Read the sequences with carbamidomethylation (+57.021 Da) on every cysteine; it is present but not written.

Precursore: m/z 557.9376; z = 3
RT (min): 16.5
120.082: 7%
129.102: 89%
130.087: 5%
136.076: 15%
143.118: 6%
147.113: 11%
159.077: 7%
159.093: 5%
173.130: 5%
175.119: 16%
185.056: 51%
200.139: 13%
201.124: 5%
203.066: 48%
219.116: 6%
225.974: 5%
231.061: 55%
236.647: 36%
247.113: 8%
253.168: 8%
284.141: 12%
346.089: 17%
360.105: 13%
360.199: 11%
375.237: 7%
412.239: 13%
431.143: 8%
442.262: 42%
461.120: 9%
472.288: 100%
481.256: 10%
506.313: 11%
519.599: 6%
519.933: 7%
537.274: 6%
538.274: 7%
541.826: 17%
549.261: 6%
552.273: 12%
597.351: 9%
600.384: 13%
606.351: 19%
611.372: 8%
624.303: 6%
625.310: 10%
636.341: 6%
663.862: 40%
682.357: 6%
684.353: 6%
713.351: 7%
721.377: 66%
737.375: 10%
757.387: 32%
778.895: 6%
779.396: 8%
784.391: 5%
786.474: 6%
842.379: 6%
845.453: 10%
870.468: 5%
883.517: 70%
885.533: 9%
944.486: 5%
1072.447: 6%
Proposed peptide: DDDDEAKPWKPLSR
How sure: high, 99%
Molecular formula: C72H110N20O26
Calculated monoisotopic mass: 1670.7900 Da
Matched intensity: 64%
Bonds covered: 12 of 13
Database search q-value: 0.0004
Residues whose order the peaks leave open: L12-S13
Fragment matches: immonium W = 159.093, internal-LS-CO = 173.130, y1 = 175.119, internal-AK = 200.139, internal-LS = 201.124, a2 = 203.066, b2 = 231.061, y4++ = 236.647, internal-PW = 284.141, b3 = 346.089, internal-DDE = 360.105, y3 = 375.237, internal-KPW = 412.239, internal-DDEA = 431.143, y7++ = 442.262, b4 = 461.120, y4 = 472.288, y12+++ = 481.256, y8++ = 506.313, y13+++ = 519.599, y13+++ isotope = 519.933, y9++ = 541.826, y10-H2O++ = 597.351, y5 = 600.384, y10++ = 606.351, y11++ = 663.862, y12++ = 721.377, y13++ = 778.895, y13++ isotope = 779.396, y6 = 786.474, y7 = 883.517

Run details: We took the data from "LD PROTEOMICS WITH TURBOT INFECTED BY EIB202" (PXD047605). Sample organism: Scophthalmus maximus. Cleavage enzyme: trypsin. Fragmentation was carried out by HCD, with Q Exactive HF as the instrument.